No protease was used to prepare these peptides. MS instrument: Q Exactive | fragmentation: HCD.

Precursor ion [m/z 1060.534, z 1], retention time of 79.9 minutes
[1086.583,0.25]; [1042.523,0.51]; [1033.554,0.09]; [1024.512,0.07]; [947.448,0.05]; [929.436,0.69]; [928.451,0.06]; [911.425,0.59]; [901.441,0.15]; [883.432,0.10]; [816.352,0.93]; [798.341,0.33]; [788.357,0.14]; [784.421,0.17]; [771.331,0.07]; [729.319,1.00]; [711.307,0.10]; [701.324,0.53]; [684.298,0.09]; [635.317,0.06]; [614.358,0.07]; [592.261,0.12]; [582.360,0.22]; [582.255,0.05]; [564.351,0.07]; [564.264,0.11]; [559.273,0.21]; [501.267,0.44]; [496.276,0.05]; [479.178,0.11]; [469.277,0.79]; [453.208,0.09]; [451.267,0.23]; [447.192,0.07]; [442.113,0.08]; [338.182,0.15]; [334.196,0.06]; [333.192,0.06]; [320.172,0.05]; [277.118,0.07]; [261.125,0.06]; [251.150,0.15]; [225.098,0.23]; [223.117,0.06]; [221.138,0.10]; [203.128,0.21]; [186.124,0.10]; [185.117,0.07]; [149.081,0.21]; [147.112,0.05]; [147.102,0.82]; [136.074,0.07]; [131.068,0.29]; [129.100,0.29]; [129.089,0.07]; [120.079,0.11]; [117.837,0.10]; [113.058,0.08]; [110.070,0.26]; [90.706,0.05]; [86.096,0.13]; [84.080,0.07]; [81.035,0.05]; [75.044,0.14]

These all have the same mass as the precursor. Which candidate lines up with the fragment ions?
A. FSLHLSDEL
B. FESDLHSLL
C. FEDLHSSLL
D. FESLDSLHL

Option B: FESDLHSLL. Ion matches (b and y): 1 for A, 9 for B, 5 for C and 5 for D.

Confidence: 99%
Peak identities: y4 = 469.277, y5 +L = 582.360, y7 +SD = 784.421, b2 +FE = 277.118, b4 +SD = 479.178, b5 +L = 592.261, b6 +H = 729.319, b7 +S = 816.352, b8 +L = 929.436, y4-H2O = 451.267, y5-H2O = 564.351, b6-H2O = 711.307, b7-H2O = 798.341, b8-H2O = 911.425, a5 = 564.264, a6 = 701.324, a7 = 788.357, a8 = 901.441, precursor-H2O = 1042.523, internal HS = 225.098, internal LH = 251.150, internal LHS-H2O = 320.172, internal LHS = 338.182, internal SDLH = 453.208, immonium L/I = 86.096, immonium H = 110.070, immonium F = 120.079